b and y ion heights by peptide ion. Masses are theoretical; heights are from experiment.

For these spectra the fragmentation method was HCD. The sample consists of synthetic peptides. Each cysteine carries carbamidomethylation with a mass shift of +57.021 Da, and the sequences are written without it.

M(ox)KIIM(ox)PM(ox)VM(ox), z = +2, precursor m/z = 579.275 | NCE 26
x=166.053 height=71 ion=y1+; x=265.122 height=25 ion=y2+
x=276.138 height=10 ion=b2+; x=325.174 height=1 ion=b5++
x=373.701 height=6 ion=b6++; x=389.222 height=15 ion=b3+
x=412.157 height=3 ion=y3+; x=447.218 height=26 ion=b7++
x=496.753 height=14 ion=b8++; x=502.306 height=26 ion=b4+
x=509.210 height=100 ion=y4+; x=649.341 height=56 ion=b5+
x=656.245 height=20 ion=y5+; x=746.394 height=1 ion=b6+
x=769.329 height=4 ion=y6+; x=882.413 height=3 ion=y7+
x=893.429 height=16 ion=b7+; x=992.498 height=44 ion=b8+
x=1010.508 height=1 ion=y8+

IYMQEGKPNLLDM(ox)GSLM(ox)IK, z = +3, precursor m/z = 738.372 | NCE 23
x=147.113 height=5 ion=y1+; x=260.197 height=4 ion=y2+
x=277.155 height=73 ion=b2+; x=406.206 height=4 ion=y7++
x=407.232 height=1 ion=y3+; x=408.195 height=11 ion=b3+
x=463.720 height=7 ion=y8++; x=520.262 height=3 ion=y9++
x=536.254 height=10 ion=b4+; x=576.804 height=1 ion=y10++
x=587.800 height=9 ion=b10++; x=607.348 height=1 ion=y5+
x=644.342 height=7 ion=b11++; x=664.370 height=11 ion=y6+
x=665.296 height=10 ion=b5+; x=682.352 height=11 ion=y12++
x=701.855 height=5 ion=b12++; x=722.318 height=1 ion=b6+
x=746.399 height=4 ion=y13++; x=774.910 height=45 ion=y14++
x=811.405 height=12 ion=y7+; x=839.431 height=46 ion=y15++
x=850.413 height=5 ion=b7+; x=903.460 height=47 ion=y16++
x=926.432 height=30 ion=y8+; x=968.981 height=100 ion=y17++
x=977.460 height=2 ion=b17++; x=1039.516 height=7 ion=y9+
x=1050.512 height=19 ion=y18++; x=1061.508 height=2 ion=b9+
x=1174.593 height=4 ion=b10+; x=1363.696 height=4 ion=y12+

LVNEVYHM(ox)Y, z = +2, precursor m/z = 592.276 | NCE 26
x=182.081 height=2 ion=y1+; x=213.160 height=35 ion=b2+
x=327.203 height=7 ion=b3+; x=329.117 height=3 ion=y2+
x=456.245 height=8 ion=b4+; x=466.175 height=15 ion=y3+
x=486.200 height=7 ion=y7++; x=535.734 height=4 ion=y8++
x=555.314 height=4 ion=b5+; x=629.239 height=26 ion=y4+
x=728.307 height=20 ion=y5+; x=857.350 height=11 ion=y6+
x=971.393 height=100 ion=y7+; x=1070.461 height=10 ion=y8+

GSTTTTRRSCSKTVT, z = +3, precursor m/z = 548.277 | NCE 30
x=120.066 height=34 ion=y1+; x=145.061 height=9 ion=b2+
x=219.134 height=18 ion=y2+; x=662.325 height=100 ion=b12++
x=695.339 height=6 ion=y6+; x=712.849 height=53 ion=b13++
x=749.886 height=8 ion=y13++; x=762.383 height=69 ion=b14++

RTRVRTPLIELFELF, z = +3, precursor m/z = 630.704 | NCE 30
x=166.086 height=53 ion=y1+; x=279.170 height=26 ion=y2+
x=547.351 height=5 ion=b9++; x=611.873 height=12 ion=b10++
x=668.415 height=19 ion=b11++; x=741.949 height=22 ion=b12++
x=806.470 height=100 ion=b13++; x=863.012 height=20 ion=b14++

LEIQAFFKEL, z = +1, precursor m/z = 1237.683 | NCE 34
x=243.134 height=100 ion=b2+; x=356.218 height=29 ion=b3+
x=389.239 height=36 ion=y3+; x=484.277 height=20 ion=b4+
x=536.308 height=13 ion=y4+; x=555.314 height=40 ion=b5+
x=683.376 height=8 ion=y5+; x=702.382 height=15 ion=b6+
x=754.413 height=7 ion=y6+; x=849.451 height=4 ion=b7+
x=882.472 height=2 ion=y7+; x=977.545 height=1 ion=b8+
x=995.556 height=2 ion=y8+; x=1106.588 height=13 ion=b9+
x=1124.599 height=2 ion=y9+